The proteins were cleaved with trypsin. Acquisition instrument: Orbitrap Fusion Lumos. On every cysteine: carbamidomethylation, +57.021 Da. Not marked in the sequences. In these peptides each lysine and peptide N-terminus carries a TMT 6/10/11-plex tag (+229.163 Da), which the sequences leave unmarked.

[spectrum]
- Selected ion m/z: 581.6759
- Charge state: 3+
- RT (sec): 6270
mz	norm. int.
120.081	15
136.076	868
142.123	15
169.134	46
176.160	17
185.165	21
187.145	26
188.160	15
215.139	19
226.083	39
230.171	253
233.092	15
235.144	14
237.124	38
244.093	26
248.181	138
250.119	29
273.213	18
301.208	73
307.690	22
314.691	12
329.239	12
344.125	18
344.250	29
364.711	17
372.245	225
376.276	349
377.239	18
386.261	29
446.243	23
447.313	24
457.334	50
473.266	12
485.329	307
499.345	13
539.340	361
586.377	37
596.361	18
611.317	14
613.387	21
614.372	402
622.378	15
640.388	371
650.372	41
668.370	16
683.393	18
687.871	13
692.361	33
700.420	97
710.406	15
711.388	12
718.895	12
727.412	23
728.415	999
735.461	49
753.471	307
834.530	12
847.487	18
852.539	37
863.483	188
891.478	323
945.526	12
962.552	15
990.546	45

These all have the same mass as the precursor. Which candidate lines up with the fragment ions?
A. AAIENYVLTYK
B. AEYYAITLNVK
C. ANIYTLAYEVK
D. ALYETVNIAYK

Candidate A. b and y ions matched in the spectrum: 13 for A, 2 for B, 2 for C and 3 for D.

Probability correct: 0.99
Matched peaks: 376.276 y1, 539.340 y2, 640.388 y3, 753.471 y4, 377.239 y4(2+), 852.539 y5, 301.208 b1, 372.245 b2, 485.329 b3, 614.372 b4, 728.415 b5, 891.478 b6, 990.546 b7, 622.378 y3-H2O, 735.461 y4-H2O, 834.530 y5-H2O, 596.361 b4-H2O, 710.406 b5-H2O, 711.388 b5-NH3, 273.213 a1, 344.250 a2, 457.334 a3, 586.377 a4, 700.420 a5, 863.483 a6, 962.552 a7, 187.145 int(LT-CO), 215.139 int(LT), 226.083 int(EN-H2O), 244.093 int(EN), 136.076 immonium Y, 230.171 whole tag